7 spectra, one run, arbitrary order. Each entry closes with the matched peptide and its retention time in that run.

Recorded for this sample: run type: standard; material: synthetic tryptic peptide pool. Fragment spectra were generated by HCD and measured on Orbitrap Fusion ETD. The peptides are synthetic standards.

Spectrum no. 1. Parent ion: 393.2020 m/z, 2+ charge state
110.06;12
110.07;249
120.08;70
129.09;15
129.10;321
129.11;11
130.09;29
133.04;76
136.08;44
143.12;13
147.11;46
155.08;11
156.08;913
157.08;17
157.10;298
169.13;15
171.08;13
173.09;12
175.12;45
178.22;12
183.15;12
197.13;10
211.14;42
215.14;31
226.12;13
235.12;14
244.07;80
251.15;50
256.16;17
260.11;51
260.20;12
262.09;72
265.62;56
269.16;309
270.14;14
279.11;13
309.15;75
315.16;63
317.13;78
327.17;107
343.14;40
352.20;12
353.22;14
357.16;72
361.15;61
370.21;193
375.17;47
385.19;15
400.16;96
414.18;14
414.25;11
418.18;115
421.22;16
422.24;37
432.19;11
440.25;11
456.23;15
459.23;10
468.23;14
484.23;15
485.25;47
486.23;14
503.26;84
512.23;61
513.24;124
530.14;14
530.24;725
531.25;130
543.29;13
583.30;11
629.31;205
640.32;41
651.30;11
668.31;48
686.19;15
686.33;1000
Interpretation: VGVC[+57.0215]TLH
Confidence: confident, 99%
Not ruled out: nothing close
Peaks accounted for: 110.07 [immonium H], 129.10 [a2], 133.04 [immonium C(cam)], 156.08 [y1], 157.08 [y1 isotope], 157.10 [b2], 197.13 [internal TL-18], 215.14 [internal TL], 244.07 [internal C[+57.0215]T-18], 251.15 [y2-18], 256.16 [b3], 260.11 [internal VC[+57.0215]], 262.09 [internal C[+57.0215]T], 265.62 [y4^2], 269.16 [y2], 315.16 [y5^2], 317.13 [internal GVC[+57.0215]], 343.14 [internal VC[+57.0215]T-18], 352.20 [y3-18], 357.16 [internal C[+57.0215]TL-18], 361.15 [internal VC[+57.0215]T], 370.21 [y3], 375.17 [internal C[+57.0215]TL], 418.18 [internal GVC[+57.0215]T], 512.23 [y4-18], 530.24 [y4], 531.25 [y4 isotope], 629.31 [y5], 668.31 [y6-18], 686.33 [y6]
RT: 20.5 min

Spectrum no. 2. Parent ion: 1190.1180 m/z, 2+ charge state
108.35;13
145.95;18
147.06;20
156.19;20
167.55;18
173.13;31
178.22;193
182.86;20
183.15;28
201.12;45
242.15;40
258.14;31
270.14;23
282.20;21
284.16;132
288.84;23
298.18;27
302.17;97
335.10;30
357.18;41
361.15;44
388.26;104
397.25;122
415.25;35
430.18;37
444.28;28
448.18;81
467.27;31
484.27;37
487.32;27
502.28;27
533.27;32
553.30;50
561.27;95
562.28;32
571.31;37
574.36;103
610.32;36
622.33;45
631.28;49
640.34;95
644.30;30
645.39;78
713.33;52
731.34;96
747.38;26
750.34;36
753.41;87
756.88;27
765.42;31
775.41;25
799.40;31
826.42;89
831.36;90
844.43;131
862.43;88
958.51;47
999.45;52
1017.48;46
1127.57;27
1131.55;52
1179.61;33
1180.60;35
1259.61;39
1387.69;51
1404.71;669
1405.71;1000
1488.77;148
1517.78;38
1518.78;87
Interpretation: SLTLSSC[+57.0215]LIPQYNQEASVLQK
Confidence: confident, 99%
Not ruled out: nothing close
Peaks accounted for: 173.13 [a2], 201.12 [b2], 258.14 [y2-17], 284.16 [b3-18], 302.17 [b3], 335.10 [internal SSC[+57.0215]], 361.15 [internal SC[+57.0215]L], 388.26 [y3], 397.25 [b4-18], 415.25 [b4], 448.18 [internal LSSC[+57.0215]], 484.27 [b5-18], 487.32 [y4], 502.28 [b5], 571.31 [b6-18], 574.36 [y5], 631.28 [internal PQYNQ], 645.39 [y6], 731.34 [b7-18], 844.43 [b8-18], 862.43 [b8], 1179.61 [y10], 1180.60 [y10 isotope], 1387.69 [y12-17], 1404.71 [y12], 1405.71 [y12 isotope], 1517.78 [y13]
RT: 45.1 min

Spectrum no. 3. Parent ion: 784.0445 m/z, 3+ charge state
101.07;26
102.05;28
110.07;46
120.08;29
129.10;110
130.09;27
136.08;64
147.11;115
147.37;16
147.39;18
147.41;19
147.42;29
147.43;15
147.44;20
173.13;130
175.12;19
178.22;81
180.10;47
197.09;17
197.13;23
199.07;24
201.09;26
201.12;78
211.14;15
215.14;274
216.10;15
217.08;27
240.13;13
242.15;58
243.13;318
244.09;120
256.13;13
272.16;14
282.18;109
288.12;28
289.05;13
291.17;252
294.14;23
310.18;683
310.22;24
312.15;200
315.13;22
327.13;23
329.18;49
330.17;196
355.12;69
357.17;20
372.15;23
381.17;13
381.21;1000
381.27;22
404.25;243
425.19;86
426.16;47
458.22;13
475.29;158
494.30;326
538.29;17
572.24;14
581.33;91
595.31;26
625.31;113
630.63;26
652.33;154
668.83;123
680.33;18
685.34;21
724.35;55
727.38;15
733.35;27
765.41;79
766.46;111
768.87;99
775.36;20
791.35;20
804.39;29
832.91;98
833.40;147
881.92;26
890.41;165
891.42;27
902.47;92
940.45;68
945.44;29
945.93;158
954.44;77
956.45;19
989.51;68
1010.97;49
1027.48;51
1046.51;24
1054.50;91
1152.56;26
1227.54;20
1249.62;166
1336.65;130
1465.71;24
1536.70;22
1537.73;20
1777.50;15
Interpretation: LESLQDGAAESPYSHLGGIDYK
Confidence: confident, 99%
Not ruled out: nothing close
Peaks accounted for: 101.07 [immonium Q], 102.05 [immonium E], 110.07 [immonium H], 129.10 [y1-18], 130.09 [y1-17], 136.08 [immonium Y], 147.11 [y1], 173.13 [internal SL-28], 199.07 [internal ES-18], 201.09 [internal AE], 201.12 [internal SL], 215.14 [a2], 216.10 [internal QD-28], 217.08 [internal ES], 242.15 [internal LQ], 243.13 [b2], 244.09 [internal QD], 288.12 [internal AES], 310.18 [y2], 312.15 [b3-18], 315.13 [internal DGAA], 329.18 [internal SLQ], 330.17 [b3], 357.17 [internal LQD], 372.15 [internal QDGA], 425.19 [y3], 458.22 [internal ESLQ], 538.29 [y4], 595.31 [y5], 625.31 [y11^2], 652.33 [y6], 668.83 [y12^2], 724.35 [y13-18^2], 733.35 [y13^2], 765.41 [y7], 768.87 [y14^2], 804.39 [y15^2], 832.91 [y16^2], 833.40 [y16^2 isotope], 890.41 [y17^2], 902.47 [y8], 945.44 [y18-18^2], 945.93 [y18-17^2], 954.44 [y18^2], 989.51 [y9], 1010.97 [y19^2], 1054.50 [y20^2], 1152.56 [y10], 1249.62 [y11], 1336.65 [y12], 1465.71 [y13], 1536.70 [y14], 1537.73 [y14 isotope]
RT: 35.4 min

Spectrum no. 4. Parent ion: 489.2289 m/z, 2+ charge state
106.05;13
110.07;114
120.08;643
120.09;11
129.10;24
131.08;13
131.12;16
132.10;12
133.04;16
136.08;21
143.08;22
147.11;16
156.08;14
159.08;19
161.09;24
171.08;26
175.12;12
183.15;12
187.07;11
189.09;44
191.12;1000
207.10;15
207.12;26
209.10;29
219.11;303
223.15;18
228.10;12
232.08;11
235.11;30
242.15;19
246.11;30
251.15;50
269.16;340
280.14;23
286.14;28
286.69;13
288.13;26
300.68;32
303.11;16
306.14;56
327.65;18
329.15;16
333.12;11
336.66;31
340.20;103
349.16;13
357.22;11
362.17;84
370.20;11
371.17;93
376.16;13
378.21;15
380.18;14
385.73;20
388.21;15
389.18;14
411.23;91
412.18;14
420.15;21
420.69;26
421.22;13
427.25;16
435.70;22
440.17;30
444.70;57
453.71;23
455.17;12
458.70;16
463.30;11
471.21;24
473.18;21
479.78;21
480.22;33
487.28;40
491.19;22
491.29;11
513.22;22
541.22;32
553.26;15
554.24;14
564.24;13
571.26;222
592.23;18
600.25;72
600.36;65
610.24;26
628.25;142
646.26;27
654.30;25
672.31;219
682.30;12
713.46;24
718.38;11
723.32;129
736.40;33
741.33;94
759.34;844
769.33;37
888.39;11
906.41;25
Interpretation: AFSTC[+57.0215]AAHL
Confidence: confident, 99%
Not ruled out: nothing close
Peaks accounted for: 110.07 [immonium H], 120.08 [immonium F], 132.10 [y1], 133.04 [immonium C(cam)], 143.08 [internal AA], 161.09 [internal ST-28], 171.08 [internal ST-18], 189.09 [internal ST], 191.12 [a2], 207.12 [internal FS-28], 209.10 [internal AH], 219.11 [b2], 232.08 [internal C[+57.0215]A], 235.11 [internal FS], 251.15 [y2-18], 269.16 [y2], 280.14 [internal AAH], 286.14 [y5^2], 288.13 [b3-18], 303.11 [internal C[+57.0215]AA], 306.14 [b3], 327.65 [y6-18^2], 333.12 [internal TC[+57.0215]A], 336.66 [y6^2], 340.20 [y3], 371.17 [y7-18^2], 380.18 [y7^2], 389.18 [b4-18], 411.23 [y4], 420.15 [internal STC[+57.0215]A], 440.17 [internal C[+57.0215]AAH], 444.70 [y8-18^2], 453.71 [y8^2], 571.26 [y5], 654.30 [y6-18], 672.31 [y6], 741.33 [y7-18], 759.34 [y7], 888.39 [y8-18], 906.41 [y8]
RT: 28.6 min

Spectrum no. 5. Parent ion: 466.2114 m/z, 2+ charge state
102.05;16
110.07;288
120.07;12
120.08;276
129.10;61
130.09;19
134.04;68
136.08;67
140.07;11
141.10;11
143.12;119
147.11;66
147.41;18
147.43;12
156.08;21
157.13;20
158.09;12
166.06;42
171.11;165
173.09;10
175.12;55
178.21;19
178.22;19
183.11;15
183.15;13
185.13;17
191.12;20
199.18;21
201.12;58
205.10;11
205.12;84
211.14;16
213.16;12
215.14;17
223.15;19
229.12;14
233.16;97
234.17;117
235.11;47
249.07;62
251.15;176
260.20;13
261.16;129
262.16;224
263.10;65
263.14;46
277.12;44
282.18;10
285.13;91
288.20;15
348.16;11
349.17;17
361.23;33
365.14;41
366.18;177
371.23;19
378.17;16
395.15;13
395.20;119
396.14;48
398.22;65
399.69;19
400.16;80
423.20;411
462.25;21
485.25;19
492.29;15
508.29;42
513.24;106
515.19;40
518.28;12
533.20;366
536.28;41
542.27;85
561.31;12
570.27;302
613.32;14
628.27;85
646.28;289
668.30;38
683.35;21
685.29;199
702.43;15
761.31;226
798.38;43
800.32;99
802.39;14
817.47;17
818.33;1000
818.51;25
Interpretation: LGDIHFDD
Confidence: confident, 99%
Not ruled out: nothing close
Peaks accounted for: 110.07 [immonium H], 120.08 [immonium F], 134.04 [y1], 143.12 [a2], 171.11 [b2], 201.12 [internal DI-28], 223.15 [internal IH-28], 229.12 [internal DI], 235.11 [internal FD-28], 249.07 [y2], 251.15 [internal IH], 263.10 [internal FD], 285.13 [internal HF], 366.18 [internal DIH], 396.14 [y3], 398.22 [internal IHF], 399.69 [b7^2], 400.16 [internal HFD], 423.20 [internal GDIH], 508.29 [a5], 513.24 [internal DIHF], 515.19 [y4-18], 533.20 [y4], 536.28 [b5], 628.27 [y5-18], 646.28 [y5], 683.35 [b6], 761.31 [y6], 798.38 [b7], 800.32 [y7-18], 818.33 [y7]
RT: 32.6 min

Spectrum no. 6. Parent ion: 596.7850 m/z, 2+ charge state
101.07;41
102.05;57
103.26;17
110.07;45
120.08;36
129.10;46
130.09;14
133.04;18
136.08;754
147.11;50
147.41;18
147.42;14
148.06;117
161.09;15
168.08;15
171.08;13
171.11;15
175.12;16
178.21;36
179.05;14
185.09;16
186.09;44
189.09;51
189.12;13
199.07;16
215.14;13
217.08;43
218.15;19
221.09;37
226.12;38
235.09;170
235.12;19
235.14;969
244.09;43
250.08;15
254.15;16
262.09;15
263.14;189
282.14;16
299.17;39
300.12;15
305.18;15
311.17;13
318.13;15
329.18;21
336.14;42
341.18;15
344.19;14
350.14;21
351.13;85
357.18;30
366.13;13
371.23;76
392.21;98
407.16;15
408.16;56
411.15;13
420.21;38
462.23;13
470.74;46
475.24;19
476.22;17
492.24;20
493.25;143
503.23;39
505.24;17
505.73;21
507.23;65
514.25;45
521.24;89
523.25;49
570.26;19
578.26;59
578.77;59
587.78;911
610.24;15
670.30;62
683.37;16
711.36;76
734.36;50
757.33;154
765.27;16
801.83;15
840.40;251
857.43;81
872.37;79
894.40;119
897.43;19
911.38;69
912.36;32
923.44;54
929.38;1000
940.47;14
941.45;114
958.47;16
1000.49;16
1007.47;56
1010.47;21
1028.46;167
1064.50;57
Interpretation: QGIC[+57.0215]RLETSE
Confidence: confident, 99%
Not ruled out: nothing close
Peaks accounted for: 101.07 [a1], 102.05 [immonium E], 133.04 [immonium C(cam)], 148.06 [y1], 168.08 [b2-18], 186.09 [b2], 217.08 [y2-18], 235.09 [y2], 282.14 [b3-17], 299.17 [b3], 318.13 [y3-18], 336.14 [y3], 420.21 [b7-18^2], 470.74 [b8-18^2], 514.25 [b9-18^2], 523.25 [b9^2], 578.26 [y5], 587.78 [prec-18^2], 711.36 [b6-17], 734.36 [y6], 840.40 [b7-17], 857.43 [b7], 894.40 [y7], 940.47 [b8-18], 941.45 [b8-17], 958.47 [b8], 1007.47 [y8], 1028.46 [b9-17], 1064.50 [y9]
RT: 21.9 min

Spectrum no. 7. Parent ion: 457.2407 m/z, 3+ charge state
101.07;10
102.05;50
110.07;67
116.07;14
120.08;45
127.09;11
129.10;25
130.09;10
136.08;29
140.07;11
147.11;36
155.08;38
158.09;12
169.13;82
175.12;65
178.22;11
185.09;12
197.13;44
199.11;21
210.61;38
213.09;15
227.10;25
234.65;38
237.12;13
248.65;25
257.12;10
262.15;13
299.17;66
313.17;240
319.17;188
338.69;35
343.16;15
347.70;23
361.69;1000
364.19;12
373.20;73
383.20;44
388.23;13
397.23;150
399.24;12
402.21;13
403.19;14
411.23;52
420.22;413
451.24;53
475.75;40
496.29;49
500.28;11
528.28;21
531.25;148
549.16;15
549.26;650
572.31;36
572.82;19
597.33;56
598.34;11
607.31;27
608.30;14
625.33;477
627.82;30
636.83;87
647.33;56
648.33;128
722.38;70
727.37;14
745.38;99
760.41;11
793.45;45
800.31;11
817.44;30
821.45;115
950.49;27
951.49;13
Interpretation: PERLEPVETGSR
Confidence: confident, 99%
Not ruled out: nothing close
Peaks accounted for: 102.05 [immonium E], 158.09 [y1-17], 169.13 [internal PV-28], 175.12 [y1], 197.13 [internal PV], 199.11 [a2], 210.61 [y4^2], 227.10 [b2], 248.65 [b4^2], 262.15 [y2], 313.17 [b5^2], 319.17 [y3], 361.69 [b6^2], 364.19 [y7-18^2], 373.20 [y7^2], 383.20 [b3], 399.24 [internal ERL], 402.21 [y4-18], 403.19 [y4-17], 411.23 [b7^2], 420.22 [y4], 451.24 [prec-18^3], 475.75 [b8^2], 496.29 [b4], 528.28 [internal ERLE], 531.25 [y5-18], 549.26 [y5], 572.31 [y10^2], 597.33 [a5], 598.34 [a5 isotope], 607.31 [b5-18], 608.30 [b5-17], 625.33 [b5], 627.82 [y11-18^2], 636.83 [y11^2], 648.33 [y6], 722.38 [b6], 727.37 [y7-18], 745.38 [y7], 793.45 [a7], 821.45 [b7], 950.49 [b8], 951.49 [b8 isotope]
RT: 18.2 min